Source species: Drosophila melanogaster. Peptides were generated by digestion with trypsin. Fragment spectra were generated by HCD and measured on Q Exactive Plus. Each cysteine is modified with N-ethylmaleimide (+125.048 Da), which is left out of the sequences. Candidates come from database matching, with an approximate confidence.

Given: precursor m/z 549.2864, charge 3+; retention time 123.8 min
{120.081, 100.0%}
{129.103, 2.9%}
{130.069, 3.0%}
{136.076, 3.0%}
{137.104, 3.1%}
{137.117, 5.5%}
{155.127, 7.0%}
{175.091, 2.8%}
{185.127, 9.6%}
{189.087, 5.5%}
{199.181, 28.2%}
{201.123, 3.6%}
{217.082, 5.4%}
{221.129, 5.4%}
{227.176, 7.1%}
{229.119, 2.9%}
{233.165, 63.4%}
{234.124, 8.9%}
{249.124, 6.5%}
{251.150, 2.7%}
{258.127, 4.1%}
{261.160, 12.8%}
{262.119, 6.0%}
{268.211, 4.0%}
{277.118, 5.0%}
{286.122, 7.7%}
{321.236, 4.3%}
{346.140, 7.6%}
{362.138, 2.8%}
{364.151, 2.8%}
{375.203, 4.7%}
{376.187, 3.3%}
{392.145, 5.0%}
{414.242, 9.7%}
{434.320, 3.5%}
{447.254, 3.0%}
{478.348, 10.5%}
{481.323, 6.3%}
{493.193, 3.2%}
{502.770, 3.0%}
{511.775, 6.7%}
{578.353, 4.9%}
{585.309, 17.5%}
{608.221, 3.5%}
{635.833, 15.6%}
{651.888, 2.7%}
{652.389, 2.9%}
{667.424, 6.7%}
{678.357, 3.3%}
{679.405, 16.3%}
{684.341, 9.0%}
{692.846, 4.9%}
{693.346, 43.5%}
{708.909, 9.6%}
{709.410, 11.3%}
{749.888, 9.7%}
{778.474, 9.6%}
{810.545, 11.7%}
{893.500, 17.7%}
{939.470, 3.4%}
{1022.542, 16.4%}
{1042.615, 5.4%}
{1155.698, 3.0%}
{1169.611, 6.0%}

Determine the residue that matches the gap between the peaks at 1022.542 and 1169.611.
Here the gap is 147.069, a match for phenylalanine (F) with its residue mass of 147.068.

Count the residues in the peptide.
Peptide length = 13 residues.

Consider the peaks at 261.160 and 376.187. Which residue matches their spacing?
It works out to 115.027, which fits aspartate (D) (residue mass 115.027).

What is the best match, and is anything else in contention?
FLDTFEDVMNLK(+8.01)R(+10.01)
Est. probability: 99%

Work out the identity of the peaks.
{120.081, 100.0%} immonium F
{129.103, 2.9%} unknown
{130.069, 3.0%} unknown
{136.076, 3.0%} unknown
{137.104, 3.1%} unknown
{137.117, 5.5%} unknown
{155.127, 7.0%} unknown
{175.091, 2.8%} unknown
{185.127, 9.6%} y1
{189.087, 5.5%} int DT-CO
{199.181, 28.2%} unknown
{201.123, 3.6%} int LD-CO
{217.082, 5.4%} int DT
{221.129, 5.4%} int TF-CO
{227.176, 7.1%} unknown
{229.119, 2.9%} int LD
{233.165, 63.4%} a2
{234.124, 8.9%} unknown
{249.124, 6.5%} int TF
{251.150, 2.7%} unknown
{258.127, 4.1%} unknown
{261.160, 12.8%} b2
{262.119, 6.0%} unknown
{268.211, 4.0%} unknown
{277.118, 5.0%} int FE
{286.122, 7.7%} unknown
{321.236, 4.3%} y2
{346.140, 7.6%} int DTF-H2O
{362.138, 2.8%} unknown
{364.151, 2.8%} int DTF
{375.203, 4.7%} unknown
{376.187, 3.3%} b3
{392.145, 5.0%} int FED
{414.242, 9.7%} unknown
{434.320, 3.5%} y3
{447.254, 3.0%} y7(2+)
{478.348, 10.5%} unknown
{481.323, 6.3%} unknown
{493.193, 3.2%} int DTFE
{502.770, 3.0%} y8-H2O(2+)
{511.775, 6.7%} y8(2+)
{578.353, 4.9%} unknown
{585.309, 17.5%} y9(2+)
{608.221, 3.5%} unknown
{635.833, 15.6%} y10(2+)
{651.888, 2.7%} unknown
{652.389, 2.9%} unknown
{667.424, 6.7%} unknown
{678.357, 3.3%} unknown
{679.405, 16.3%} y5
{684.341, 9.0%} y11-H2O(2+)
{692.846, 4.9%} unknown
{693.346, 43.5%} y11(2+)
{708.909, 9.6%} unknown
{709.410, 11.3%} unknown
{749.888, 9.7%} y12(2+)
{778.474, 9.6%} y6
{810.545, 11.7%} unknown
{893.500, 17.7%} y7
{939.470, 3.4%} unknown
{1022.542, 16.4%} y8
{1042.615, 5.4%} unknown
{1155.698, 3.0%} unknown
{1169.611, 6.0%} y9

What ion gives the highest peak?
Identity of m/z 120.081: immonium F - the immonium ion of phenylalanine.

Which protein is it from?
Zinc finger protein ZPR1 (Zpr1, Q9W379), residues 387 to 399.

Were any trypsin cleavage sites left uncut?
No site was missed.